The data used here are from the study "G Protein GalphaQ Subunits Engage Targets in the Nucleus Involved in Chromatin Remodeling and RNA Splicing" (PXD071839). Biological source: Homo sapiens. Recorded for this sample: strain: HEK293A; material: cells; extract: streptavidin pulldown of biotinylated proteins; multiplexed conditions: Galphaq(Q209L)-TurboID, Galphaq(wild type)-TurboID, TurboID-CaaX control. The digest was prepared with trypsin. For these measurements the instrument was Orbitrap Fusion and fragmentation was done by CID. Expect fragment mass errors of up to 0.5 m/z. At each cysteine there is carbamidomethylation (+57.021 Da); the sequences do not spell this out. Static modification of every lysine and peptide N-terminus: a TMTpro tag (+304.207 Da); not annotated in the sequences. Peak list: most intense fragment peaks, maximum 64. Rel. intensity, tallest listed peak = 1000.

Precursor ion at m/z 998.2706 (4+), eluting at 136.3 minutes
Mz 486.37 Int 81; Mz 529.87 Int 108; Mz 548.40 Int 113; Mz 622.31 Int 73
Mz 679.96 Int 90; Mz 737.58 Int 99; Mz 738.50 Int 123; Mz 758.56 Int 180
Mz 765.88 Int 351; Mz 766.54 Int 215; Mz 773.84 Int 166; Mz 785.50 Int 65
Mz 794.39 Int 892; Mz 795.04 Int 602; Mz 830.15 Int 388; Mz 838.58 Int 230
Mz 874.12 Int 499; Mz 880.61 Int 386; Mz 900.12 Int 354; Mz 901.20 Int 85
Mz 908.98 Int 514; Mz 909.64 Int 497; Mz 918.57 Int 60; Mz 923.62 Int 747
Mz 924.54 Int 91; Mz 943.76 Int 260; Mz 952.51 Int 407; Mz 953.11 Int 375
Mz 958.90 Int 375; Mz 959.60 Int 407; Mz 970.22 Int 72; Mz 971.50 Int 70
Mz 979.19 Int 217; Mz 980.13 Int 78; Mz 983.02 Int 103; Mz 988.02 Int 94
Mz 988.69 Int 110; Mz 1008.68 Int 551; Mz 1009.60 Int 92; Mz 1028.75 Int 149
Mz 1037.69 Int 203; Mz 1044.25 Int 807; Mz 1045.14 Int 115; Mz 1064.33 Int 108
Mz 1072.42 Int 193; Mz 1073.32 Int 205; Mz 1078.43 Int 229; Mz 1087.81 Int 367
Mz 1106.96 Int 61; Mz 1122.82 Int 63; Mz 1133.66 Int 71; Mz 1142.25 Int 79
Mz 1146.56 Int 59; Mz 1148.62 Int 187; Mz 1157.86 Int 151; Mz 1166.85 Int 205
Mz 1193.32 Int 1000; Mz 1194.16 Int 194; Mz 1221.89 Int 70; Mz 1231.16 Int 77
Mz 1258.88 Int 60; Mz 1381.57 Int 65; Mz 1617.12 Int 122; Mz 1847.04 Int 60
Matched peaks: 548.40 y(2) +PK; 758.56 y(4) +PL; 971.50 y(6) +GR; 486.37 y(6)^2; 529.87 y(7)^2 +S; 622.31 y(10)^2 +GGA; 679.96 y(11)^2 +D; 737.58 y(12)^2 +D; 765.88 y(13)^2 +G; 794.39 y(14)^2 +G; 830.15 y(15)^2 +A; 880.61 y(16)^2 +T; 908.98 y(17)^2 +G; 952.51 y(18)^2 +S; 988.02 y(19)^2 +A; 1037.69 y(20)^2 +V; 1073.32 y(21)^2 +A; 1122.82 y(22)^2 +V; 918.57 b(7); 1146.56 b(9) +VE; 738.50 b(12)^2 +EAE; 773.84 b(13)^2 +A; 838.58 b(14)^2 +E; 874.12 b(15)^2 +A; 923.62 b(16)^2 +V; 1008.68 b(18)^2 +AV; 1044.25 b(19)^2 +A; 1087.81 b(20)^2 +S; 1166.85 b(22)^2 +GT; 1617.12 b(33)^2; 979.19 y(19)-H2O^2; 1028.75 y(20)-H2O^2; 1064.33 y(21)-H2O^2; 1106.96 b(21)-H2O^2; 1193.32 b(23)-H2O^2; 1221.89 b(24)-H2O^2; 1157.86 b(22)-H2O^2 or y(23)^2
Peptide candidates:
  GAQAGTQVEEAEAEAVAVASGTAGGDDGGASGRPLPK	near certain
Elemental formula: C154[13C]14H275N45[15N]4O62; Precursor error: +7.8 ppm; Bonds covered: 22 of 36; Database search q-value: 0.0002; Protein: Anion exchange protein 2 (SLC4A2, P04920); Position in protein: 189-225; Neutral mass: 3989.053 Da; Residues whose order the peaks leave open: G1-Q7, V8-E9, E10-E12, G28-A30, G32-R33, P34-L35, P36-K37